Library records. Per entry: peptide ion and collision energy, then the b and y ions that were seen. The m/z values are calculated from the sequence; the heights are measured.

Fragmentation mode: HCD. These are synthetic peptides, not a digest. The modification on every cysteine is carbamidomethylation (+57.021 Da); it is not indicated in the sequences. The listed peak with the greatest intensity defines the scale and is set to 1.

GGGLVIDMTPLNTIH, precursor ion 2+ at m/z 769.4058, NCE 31
156.077(0.35) y1,
172.072(0.06) b3,
269.161(0.09) y2,
285.156(1.00) b4,
370.208(0.07) y3,
384.224(0.73) b5,
484.251(0.15) y4,
497.308(0.11) b6,
597.336(0.03) y5,
612.335(0.02) b7,
694.388(0.75) y6,
743.376(0.02) b8,
795.436(0.31) y7,
844.423(0.03) b9,
926.476(0.24) y8,
1041.503(0.61) y9,
1154.587(0.63) y10,
1253.656(0.17) y11

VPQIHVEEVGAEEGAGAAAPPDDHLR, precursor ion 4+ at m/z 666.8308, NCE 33
175.119(0.04) y1,
197.128(0.03) b2,
288.203(0.01) y2,
325.187(0.01) b3,
328.162(0.05) y5^2,
376.688(0.11) y6^2,
402.224(0.03) b7^2,
425.214(0.95) y7^2,
425.262(0.08) y3,
460.733(0.08) y8^2,
466.745(0.12) b8^2,
496.251(0.03) y9^2,
531.770(0.02) y10^2,
540.289(0.10) y4,
544.790(0.10) b10^2,
560.281(0.03) y11^2,
575.330(0.08) b5,
580.309(0.08) b11^2,
595.799(0.03) y12^2,
624.310(0.03) y13^2,
644.830(0.12) b12^2,
655.316(0.06) y5,
674.398(0.04) b6,
688.831(0.06) y14^2,
709.352(0.08) b13^2,
737.862(0.16) b14^2,
752.369(0.39) y6,
753.353(0.11) y15^2,
773.381(0.06) b15^2,
788.871(0.02) y16^2,
801.892(0.11) b16^2,
803.441(0.06) b7,
817.382(0.02) y17^2,
823.398(0.02) y24^3,
837.410(0.03) b17^2,
849.421(1.00) y7,
920.458(0.17) y8,
932.484(0.15) b8,
991.496(0.12) y9,
1031.552(0.07) b9,
1062.533(0.03) y10,
1088.573(0.06) b10,
1119.554(0.05) y11,
1159.611(0.06) b11,
1190.591(0.01) y12,
1247.613(0.01) y13,
1288.653(0.03) b12

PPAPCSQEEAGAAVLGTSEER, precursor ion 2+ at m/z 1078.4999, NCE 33
175.119(0.42) y1,
195.113(0.42) b2,
266.150(0.97) b3,
304.162(0.28) y2,
363.203(0.08) b4,
433.204(0.09) y3,
520.236(0.19) y4,
523.233(0.12) b5,
610.265(0.08) b6,
678.305(0.52) y6,
738.324(0.09) b7,
791.389(0.51) y7,
867.367(0.19) b8,
890.458(0.29) y8,
945.929(1.00) y18^2,
961.495(0.38) y9,
981.447(0.24) y19^2,
996.409(0.12) b9,
1029.974(0.48) y20^2,
1032.532(0.18) y10,
1067.446(0.09) b10,
1089.553(0.65) y11,
1160.591(0.53) y12,
1266.542(0.08) b13,
1289.633(0.53) y13,
1365.610(0.20) b14,
1418.676(0.45) y14,
1478.694(0.08) b15,
1546.734(0.16) y15,
1633.766(0.33) y16,
1793.797(0.10) y17,
1890.850(0.41) y18

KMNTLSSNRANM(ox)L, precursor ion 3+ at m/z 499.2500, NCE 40
132.102(0.50) y1,
238.120(0.03) b4^2,
260.143(0.16) b2,
279.137(0.09) y2,
338.178(0.06) b6^2,
374.186(0.21) b3,
475.233(0.76) b4,
516.766(0.16) b9^2,
552.285(0.25) b10^2,
588.317(0.19) b5,
609.306(1.00) b11^2,
620.318(0.07) y5,
682.824(0.05) b12^2,
734.361(0.09) y6,
821.393(0.10) y7,
908.425(0.13) y8

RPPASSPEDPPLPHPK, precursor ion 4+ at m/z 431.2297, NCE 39
147.113(0.42) y1,
191.116(0.02) y3^2,
239.642(0.05) y4^2,
244.166(1.00) y2,
254.161(0.52) b2,
344.711(0.04) y6^2,
381.224(0.14) y3,
393.237(0.14) y7^2,
422.251(0.41) b4,
434.223(0.04) y12^3,
478.277(0.57) y4,
509.283(0.27) b5,
591.361(0.06) y5,
596.315(0.34) b6,
688.414(0.30) y6,
785.467(0.49) y7,
937.437(0.06) b9

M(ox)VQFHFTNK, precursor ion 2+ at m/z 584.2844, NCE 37
147.113(0.62) y1,
247.111(0.61) b2,
261.156(0.74) y2,
323.669(0.07) y5^2,
330.152(0.02) b5^2,
362.203(0.74) y3,
375.170(0.58) b3,
403.686(0.01) b6^2,
461.233(0.05) y7^2,
509.272(1.00) y4,
510.767(0.09) y8^2,
522.238(0.31) b4,
646.331(0.83) y5,
659.297(0.22) b5,
793.399(0.65) y6,
806.365(0.09) b6,
907.413(0.05) b7,
921.458(0.43) y7,
1020.526(0.11) y8

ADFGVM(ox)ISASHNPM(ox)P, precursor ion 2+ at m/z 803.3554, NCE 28
116.071(0.21) y1,
187.071(0.06) b2,
263.106(0.15) y2,
334.140(0.08) b3,
360.159(0.95) y3,
391.161(0.64) b4,
474.202(0.19) y4,
490.230(0.67) b5,
558.744(0.08) y10^2,
608.278(0.06) y11^2,
611.261(0.14) y5,
623.780(0.30) b12^2,
636.789(0.05) y12^2,
637.265(0.50) b6,
672.306(0.18) b13^2,
698.293(0.26) y6,
710.323(0.29) y13^2,
745.824(0.44) b14^2,
750.349(0.27) b7,
769.330(0.35) y7,
837.381(0.12) b8,
856.362(1.00) y8,
908.418(0.04) b9,
969.446(0.46) y9,
1116.481(0.74) y10,
1132.509(0.05) b11,
1215.550(0.07) y11,
1246.552(0.48) b12,
1272.571(0.12) y12,
1490.640(0.07) b14

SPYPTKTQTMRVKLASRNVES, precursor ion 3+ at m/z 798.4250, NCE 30
185.092(0.24) b2,
348.155(0.14) b3,
646.327(0.02) b11^2,
674.351(0.03) b6,
691.337(0.02) y6,
762.374(0.03) y7,
809.938(0.03) y14^2,
860.462(0.16) y15^2,
875.458(0.02) y8,
924.510(0.09) y16^2,
975.033(0.14) y17^2,
1003.553(0.02) y9,
1004.505(0.02) b9,
1023.560(1.00) y18^2,
1105.092(0.23) y19^2